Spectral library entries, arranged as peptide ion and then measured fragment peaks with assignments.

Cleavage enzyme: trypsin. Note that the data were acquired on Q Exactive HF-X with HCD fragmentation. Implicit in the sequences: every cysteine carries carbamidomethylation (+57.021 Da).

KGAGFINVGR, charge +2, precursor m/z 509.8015
101.073=8%,101.109=7% = a1,102.057=7%,110.073=10%,120.083=8% = immonium F
129.104=100%,130.088=22%,147.115=36%,169.100=8% = b2-NH3,175.121=13% = y1
186.127=8% = b2,187.147=10%,232.144=25% = y2,235.111=10%,240.137=15% = b3-NH3
258.148=63%,276.159=46%,283.145=5%,338.185=6%,339.208=7%
419.208=12%,445.258=11% = y4,452.754=40%,492.280=7%,500.792=5% = prec-H2O^2+
501.287=23% = prec-NH3^2+,558.343=14% = y5,601.332=10%,629.349=41%,669.345=12%
670.347=15%,671.350=16%,672.379=6%,705.415=7% = y6,744.377=88%
758.393=8%,762.436=20% = y7,833.474=21% = y8,873.423=17%,890.496=75% = y9
Probability: 0.99

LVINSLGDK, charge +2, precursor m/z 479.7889
129.104=5% = y1-H2O,143.120=44% = internal LG-CO,147.115=8% = y1,171.115=11% = internal LG,173.131=24% = internal SL-CO
185.167=86% = a2,186.126=20%,199.183=35%,201.126=19% = internal SL,213.163=31% = b2
214.121=5%,227.178=11%,228.137=6% = internal IN,244.096=8%,262.143=5% = y2
302.138=6% = y3-NH3,315.170=6% = internal INS,319.165=22% = y3,416.305=7%,432.251=11% = y4
471.276=5% = prec-NH3^2+,494.781=13%,503.289=10%,519.281=18% = y5,544.315=6%
545.349=6%,594.840=10%,596.313=5%,616.298=4% = y6-NH3,632.347=9%
633.329=26% = y6,646.397=23%,729.384=7% = y7-NH3,733.382=43%,745.464=9%
746.412=100% = y7,845.485=12% = y8,846.476=12%,855.461=6%,988.555=13%
Probability: 0.99

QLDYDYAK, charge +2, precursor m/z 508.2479
120.083=22%,129.104=95% = y1-H2O,130.088=36% = y1-NH3,136.078=76% = immonium Y,140.059=28%
143.120=50%,147.115=58% = y1,169.136=34%,171.115=28%,175.121=67%
196.147=22%,197.131=100%,200.142=31% = y2-H2O,214.158=24% = a2,215.142=25%
217.140=23%,218.153=31% = y2,225.127=23% = b2-NH3,251.106=19%,285.160=35%
305.165=31%,318.182=28%,381.218=38% = y3,394.131=20% = internal DYD,488.289=62%
490.287=25%,491.269=25%,496.247=36% = y4,499.241=57% = prec-H2O^2+,517.255=27%
518.257=28%,601.377=35%,616.325=43%,617.346=50%,642.380=46%
659.313=27% = y5,698.921=40%,730.415=21%,774.341=56% = y6,844.457=22%
Probability: 0.99

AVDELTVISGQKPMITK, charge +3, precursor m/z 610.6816
120.083=10%,143.120=72% = a2,144.079=11%,171.115=27% = b2,172.074=60%
201.126=7%,245.080=18%,248.164=9% = y2,257.164=18%,268.128=8%
285.159=100%,309.185=31%,358.165=8% = internal DEL,398.245=7%,399.250=9%
441.204=13%,459.212=7% = internal DELT,540.273=13%,548.284=8%,549.288=11%
551.826=8% = y10^2+,589.345=12% = y5,601.354=10% = y11^2+,651.885=15% = y12^2+,662.375=11%
663.376=11%,708.428=11% = y13^2+,748.405=17%,749.407=31%,750.409=50%
819.444=16%,820.445=56%,821.448=92%,830.464=21% = y15^2+,902.521=9% = y8
932.527=8%,933.531=36%,934.533=80%,989.557=21% = y9,1102.641=16% = y10
Probability: 0.99